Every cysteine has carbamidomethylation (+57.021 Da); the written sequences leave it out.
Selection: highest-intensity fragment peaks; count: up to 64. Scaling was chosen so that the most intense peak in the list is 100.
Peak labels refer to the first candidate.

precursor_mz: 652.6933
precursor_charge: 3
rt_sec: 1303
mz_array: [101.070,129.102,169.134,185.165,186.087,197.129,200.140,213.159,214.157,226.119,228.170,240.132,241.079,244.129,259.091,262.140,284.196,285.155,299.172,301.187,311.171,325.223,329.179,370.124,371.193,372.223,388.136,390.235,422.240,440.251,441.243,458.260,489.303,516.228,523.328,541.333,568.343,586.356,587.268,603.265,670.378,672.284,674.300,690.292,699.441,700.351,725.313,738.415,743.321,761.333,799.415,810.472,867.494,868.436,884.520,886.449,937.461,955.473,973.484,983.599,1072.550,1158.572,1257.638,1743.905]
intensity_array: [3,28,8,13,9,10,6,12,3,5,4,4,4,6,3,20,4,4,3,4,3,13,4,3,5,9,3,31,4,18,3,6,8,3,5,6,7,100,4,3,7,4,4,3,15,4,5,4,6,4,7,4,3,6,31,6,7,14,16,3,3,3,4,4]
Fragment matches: 262.14 [y2], 390.24 [y3], 489.30 [y4], 586.36 [y5], 699.44 [y6], 884.52 [y8], 983.60 [y9], 1743.91 [y16], 213.16 [b2], 284.20 [b3], 541.33 [b5], 670.38 [b6], 799.42 [b7], 886.45 [b8], 973.48 [b9], 1072.55 [b10], 1257.64 [b12], 129.10 [y1-H2O], 244.13 [y2-H2O], 372.22 [y3-H2O], 568.34 [y5-H2O], 810.47 [y7-NH3], 867.49 [y8-NH3], 523.33 [b5-H2O], 868.44 [b8-H2O], 955.47 [b9-H2O], 185.17 [a2], 169.13 [int. PV-CO], 186.09 [int. GQ], 197.13 [int. PV], 200.14 [int. AK], 228.17 [int. VK], 259.09 [int. EE], 285.16 [int. VGQ], 299.17 [int. GQI], 311.17 [int. AKE-H2O], 325.22 [int. PVK], 329.18 [int. AKE], 370.12 [int. EEE-H2O], 388.14 [int. EEE], 440.25 [int. PVKD], 516.23 [int. KEEE], 101.07 [imm(Q)]
Putative IDs: {"VLAKEEESSVGQIPVKDK": 0.99}
Modifications: none | Explained intensity: 84% | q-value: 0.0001 | Protein match: Semen coagulum protein (SVP200, A0A7M1IL81) | Order not shown by the fragments: V1-L2, K4-E5, G11-Q12, D17-K18

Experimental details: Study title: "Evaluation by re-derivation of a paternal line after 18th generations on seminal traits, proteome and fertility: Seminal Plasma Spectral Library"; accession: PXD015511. Species sampled: Oryctolagus cuniculus. Conditions of this sample: strain: paternal line R; material: seminal plasma; extract: 1D SDS-PAGE gel slices, in-gel trypsin digest. The sample was digested using trypsin. The mass spectrometer used for acquisition was TripleTOF 5600.